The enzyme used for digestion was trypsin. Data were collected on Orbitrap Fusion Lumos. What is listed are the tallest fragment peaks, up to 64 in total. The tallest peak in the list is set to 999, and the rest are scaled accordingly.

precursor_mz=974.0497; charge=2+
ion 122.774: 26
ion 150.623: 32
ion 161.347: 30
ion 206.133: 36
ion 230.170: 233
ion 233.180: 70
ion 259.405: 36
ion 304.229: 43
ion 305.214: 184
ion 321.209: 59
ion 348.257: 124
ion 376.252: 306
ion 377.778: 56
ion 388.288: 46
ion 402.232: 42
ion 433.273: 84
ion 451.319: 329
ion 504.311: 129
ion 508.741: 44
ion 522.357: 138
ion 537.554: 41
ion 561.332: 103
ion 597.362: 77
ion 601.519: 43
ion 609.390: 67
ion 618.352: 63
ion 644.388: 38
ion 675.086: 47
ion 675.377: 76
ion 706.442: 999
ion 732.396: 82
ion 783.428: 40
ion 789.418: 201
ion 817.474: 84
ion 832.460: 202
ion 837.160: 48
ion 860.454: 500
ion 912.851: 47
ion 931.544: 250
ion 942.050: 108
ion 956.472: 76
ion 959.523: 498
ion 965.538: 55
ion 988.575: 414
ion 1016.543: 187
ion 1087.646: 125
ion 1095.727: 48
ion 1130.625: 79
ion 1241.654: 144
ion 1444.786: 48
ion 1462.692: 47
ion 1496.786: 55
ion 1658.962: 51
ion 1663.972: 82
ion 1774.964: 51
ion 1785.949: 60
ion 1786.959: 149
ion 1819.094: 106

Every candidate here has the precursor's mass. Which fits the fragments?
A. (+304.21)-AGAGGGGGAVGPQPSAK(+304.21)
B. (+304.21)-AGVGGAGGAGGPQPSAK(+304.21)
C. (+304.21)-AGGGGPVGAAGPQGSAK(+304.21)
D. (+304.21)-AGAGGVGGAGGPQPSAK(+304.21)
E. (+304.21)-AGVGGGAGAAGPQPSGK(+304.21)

The answer is (+304.21)-AGAGGGGGAVGPQPSAK(+304.21), option A. Matching the b and y ions to the spectrum gives 19 for A, 12 for B, 6 for C, 15 for D and 4 for E.

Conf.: very high
Ions assigned: y1 at 451.319, y2 at 522.357, y3 at 609.390, y4 at 706.442, y7 at 988.575, y8 at 1087.646, b1 at 376.252, b2 at 433.273, b3 at 504.311, b4 at 561.332, b5 at 618.352, b6 at 675.377, b7 at 732.396, b8 at 789.418, b9 at 860.454, b10 at 959.523, b11 at 1016.543, b13 at 1241.654, b16 at 1496.786, y5-NH3 at 817.474, a1 at 348.257, a9 at 832.460, precursor-NH3^2 at 965.538, tag ion at 305.214